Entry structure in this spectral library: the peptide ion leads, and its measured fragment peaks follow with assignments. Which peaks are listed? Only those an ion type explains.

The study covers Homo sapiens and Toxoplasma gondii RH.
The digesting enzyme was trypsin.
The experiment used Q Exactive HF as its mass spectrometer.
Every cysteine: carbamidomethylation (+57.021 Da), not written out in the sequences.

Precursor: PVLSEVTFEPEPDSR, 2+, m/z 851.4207
169.134	659 a2
175.120	198 y1
185.165	370 internal VL-CO
197.129	801 b2
213.160	429 internal VL
262.152	1147 y2
310.213	536 b3
397.245	269 b4
457.207	217 y4-NH3
474.233	1153 y4
498.292	230 a5
508.277	526 b5-H2O
526.288	927 b5
625.356	374 b6
683.302	565 y6-NH3
700.327	5303 y6
708.393	234 b7-H2O
726.403	398 b7
976.440	3831 y8
1077.487	10000 y9
1176.556	5688 y10
1305.598	2524 y11
1374.615	978 y12-H2O
1392.630	8799 y12
1505.716	7183 y13
ID confidence: 0.99